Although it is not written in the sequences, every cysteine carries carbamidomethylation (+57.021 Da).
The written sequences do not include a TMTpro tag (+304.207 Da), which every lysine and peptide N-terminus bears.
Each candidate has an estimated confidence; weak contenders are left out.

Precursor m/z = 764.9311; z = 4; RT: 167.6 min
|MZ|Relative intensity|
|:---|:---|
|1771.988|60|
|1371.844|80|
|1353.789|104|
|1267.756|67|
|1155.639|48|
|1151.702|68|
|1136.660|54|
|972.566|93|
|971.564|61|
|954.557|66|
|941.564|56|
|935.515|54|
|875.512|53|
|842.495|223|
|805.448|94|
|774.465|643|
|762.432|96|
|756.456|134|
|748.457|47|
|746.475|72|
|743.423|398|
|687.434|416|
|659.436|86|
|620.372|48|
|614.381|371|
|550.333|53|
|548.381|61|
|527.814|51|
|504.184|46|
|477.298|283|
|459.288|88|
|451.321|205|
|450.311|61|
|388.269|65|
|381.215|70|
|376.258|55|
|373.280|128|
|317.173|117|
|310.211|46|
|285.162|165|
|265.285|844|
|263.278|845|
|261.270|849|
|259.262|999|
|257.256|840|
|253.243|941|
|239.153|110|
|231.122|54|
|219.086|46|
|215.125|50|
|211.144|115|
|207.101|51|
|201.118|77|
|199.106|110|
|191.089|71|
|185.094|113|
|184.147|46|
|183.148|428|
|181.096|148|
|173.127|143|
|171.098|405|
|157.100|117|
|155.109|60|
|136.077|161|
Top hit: ATPLSPTVTLSMSTDVPLVVEYK
Confidence: secure
Runners-up: -
Molecular formula: C126[13C]14H232N26[15N]4O42S; Error: -1.9 ppm; Matched intensity: 28%; Cleavages seen: 10 of 22; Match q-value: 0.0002; Protein's organism: Cricetulus griseus; Observed mass: 3055.695 Da; Order taken from the database: A1-T2, P3-L4, P6-T7, V8-V16, P17-L18
Ions assigned:
mz,ion
136.077,imm(Y)
310.211,int(VPL)
451.321,y1
459.288,b2-H2O
477.298,b2
614.381,y2
659.436,a4
687.434,b4
743.423,y3
746.475,a5
756.456,b5-H2O
774.465,b5
842.495,y4
941.564,y5
954.557,b7-H2O
972.566,b7
1151.702,y7
1267.756,b10-H2O

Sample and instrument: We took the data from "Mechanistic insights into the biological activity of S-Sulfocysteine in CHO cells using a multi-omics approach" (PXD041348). Sample organism: Cricetulus griseus. Recorded for this sample: run type: fraction series; strain: CHO-K1 GS; material: cells; extract: tryptic peptides, high pH reversed-phase fraction; fraction: fraction 3. Proteolysis: trypsin. Analysis was carried out on timsTOF Pro.